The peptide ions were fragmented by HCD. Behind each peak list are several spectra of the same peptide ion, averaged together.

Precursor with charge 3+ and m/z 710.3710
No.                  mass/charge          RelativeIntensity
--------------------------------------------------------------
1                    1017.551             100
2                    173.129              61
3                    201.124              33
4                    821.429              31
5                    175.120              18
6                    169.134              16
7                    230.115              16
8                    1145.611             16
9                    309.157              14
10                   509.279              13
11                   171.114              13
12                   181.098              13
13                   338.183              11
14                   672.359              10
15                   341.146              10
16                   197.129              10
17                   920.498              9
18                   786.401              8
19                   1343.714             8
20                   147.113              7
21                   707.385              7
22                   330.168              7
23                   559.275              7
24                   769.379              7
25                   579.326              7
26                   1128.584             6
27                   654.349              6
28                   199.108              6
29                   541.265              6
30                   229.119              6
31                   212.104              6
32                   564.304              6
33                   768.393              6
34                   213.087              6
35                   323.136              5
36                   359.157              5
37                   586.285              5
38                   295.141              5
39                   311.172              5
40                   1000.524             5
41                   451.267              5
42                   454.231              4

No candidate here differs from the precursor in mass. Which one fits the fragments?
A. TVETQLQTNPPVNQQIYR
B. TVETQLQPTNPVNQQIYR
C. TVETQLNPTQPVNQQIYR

Result: C, TVETQLNPTQPVNQQIYR.

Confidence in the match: confident
Annotated peaks: y1 (175.120), y2 (338.183), y3 (451.267), y4 (579.326), y5 (707.385), y6 (821.429), y7 (920.498), y8 (1017.551), y8^2 (509.279), y9 (1145.611), y11 (1343.714), b2 (201.124), b3 (330.168), b5 (559.275), b6 (672.359), b7 (786.401), y8-17 (1000.524), y9-17 (1128.584), b5-18 (541.265), b6-18 (654.349), b7-18 (768.393), b7-17 (769.379), a2 (173.129), int(PV-28) (169.134), int(PT-28) (171.114), int(PT-18) (181.098), int(PV) (197.129), int(PT) (199.108), int(NP) (212.104), int(VE) (229.119), int(TQ) (230.115), int(PVN) (311.172), int(ETQ-18) (341.146), int(ETQ) (359.157)